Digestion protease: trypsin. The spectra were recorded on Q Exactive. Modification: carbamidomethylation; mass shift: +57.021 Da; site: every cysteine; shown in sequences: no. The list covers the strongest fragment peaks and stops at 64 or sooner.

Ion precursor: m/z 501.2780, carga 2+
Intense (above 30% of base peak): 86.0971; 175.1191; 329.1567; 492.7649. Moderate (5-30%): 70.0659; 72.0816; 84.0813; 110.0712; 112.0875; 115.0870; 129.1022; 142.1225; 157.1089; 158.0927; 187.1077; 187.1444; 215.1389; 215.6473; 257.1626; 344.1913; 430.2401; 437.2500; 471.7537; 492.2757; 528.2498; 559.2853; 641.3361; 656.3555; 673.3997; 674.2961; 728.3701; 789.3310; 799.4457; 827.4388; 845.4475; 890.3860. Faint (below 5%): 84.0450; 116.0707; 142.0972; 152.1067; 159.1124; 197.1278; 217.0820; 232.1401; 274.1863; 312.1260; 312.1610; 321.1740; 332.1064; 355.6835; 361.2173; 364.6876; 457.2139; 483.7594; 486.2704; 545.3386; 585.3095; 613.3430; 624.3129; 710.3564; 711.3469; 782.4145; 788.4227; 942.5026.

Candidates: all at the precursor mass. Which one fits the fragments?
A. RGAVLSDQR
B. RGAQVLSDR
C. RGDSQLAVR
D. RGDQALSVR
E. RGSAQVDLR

Answer D: RGDQALSVR.

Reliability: 0.99
Identified fragments:
175.1191 → y1+
274.1863 → y2+
361.2173 → y3+
545.3386 → y5+
673.3997 → y6+
788.4227 → y7+
845.4475 → y8+
329.1567 → b3+
457.2139 → b4+
528.2498 → b5+
641.3361 → b6+
321.1740 → b6++
728.3701 → b7+
364.6876 → b7++
827.4388 → b8+
157.1089 → y1-H2O+
158.0927 → y1-NH3+
257.1626 → y2-NH3+
344.1913 → y3-NH3+
312.1260 → b3-NH3+
624.3129 → b6-NH3+
312.1610 → b6-H2O++
710.3564 → b7-H2O+
711.3469 → b7-NH3+
355.6835 → b7-H2O++
613.3430 → a6+
799.4457 → a8+
492.2757 → parent-H2O++
492.7649 → parent-NH3++
159.1124 → int. SV-CO
187.1077 → int. SV
72.0816 → immonium V
84.0450 → immonium Q-NH3
86.0971 → immonium L/I
112.0875 → immonium R-NH3